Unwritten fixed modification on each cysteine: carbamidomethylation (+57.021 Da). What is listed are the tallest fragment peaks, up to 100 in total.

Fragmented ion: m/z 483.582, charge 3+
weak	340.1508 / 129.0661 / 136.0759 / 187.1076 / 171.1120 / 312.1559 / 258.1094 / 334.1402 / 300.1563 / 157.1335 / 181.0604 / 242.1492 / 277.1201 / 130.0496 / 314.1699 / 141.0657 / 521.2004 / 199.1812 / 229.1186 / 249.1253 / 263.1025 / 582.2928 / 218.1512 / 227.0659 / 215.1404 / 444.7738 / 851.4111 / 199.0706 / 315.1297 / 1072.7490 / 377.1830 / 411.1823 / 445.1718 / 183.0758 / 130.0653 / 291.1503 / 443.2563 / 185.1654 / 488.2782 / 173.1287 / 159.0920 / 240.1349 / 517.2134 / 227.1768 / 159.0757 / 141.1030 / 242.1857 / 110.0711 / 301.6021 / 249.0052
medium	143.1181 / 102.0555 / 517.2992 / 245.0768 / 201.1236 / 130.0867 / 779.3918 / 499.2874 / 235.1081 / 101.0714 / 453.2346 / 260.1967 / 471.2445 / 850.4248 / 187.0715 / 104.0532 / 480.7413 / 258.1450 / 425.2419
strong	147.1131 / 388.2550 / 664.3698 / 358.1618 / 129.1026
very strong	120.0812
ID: EDLLQADFEGALK
Certainty: very strong
Modified residues: none
Theoretical neutral mass: 1447.7195 Da
Neutral mass: 1447.724 Da
Peak labels: 120.0812 [F immonium], 147.1131 [y1], 388.2550 [y4], 664.3698 [y6], 358.1618 [b3], 129.1026 [y1-H2O], 102.0555 [a1], 517.2992 [y5], 245.0768 [b2], 201.1236 [internal DL-CO], 130.0867 [y1-NH3], 779.3918 [y7], 499.2874 [y5-H2O], 235.1081 [internal DF-CO], 101.0714 [Q immonium], 453.2346 [b4-H2O], 260.1967 [y2], 471.2445 [b4], 850.4248 [y8], 187.0715 [internal AD], 480.7413 [y9-H2O 2+], 340.1508 [b3-H2O], 129.0661 [internal GA], 258.1094 [internal EGA], 334.1402 [internal ADF], 242.1492 [internal LQ], 277.1201 [internal FE], 199.1812 [internal LL-CO], 229.1186 [internal DL], 249.1253 [internal FE-CO], 263.1025 [internal DF], 227.0659 [b2-H2O], 315.1297 [internal QAD], 227.1768 [internal LL], 159.0757 [internal AD-CO], 242.1857 [y2-H2O]

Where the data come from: The sample under study is from Homo sapiens. Sample conditions: material: colorectal tissue, microdissected cells (FFPE); clinical group: adenoma. The protease used was trypsin. The fragments were produced by HCD.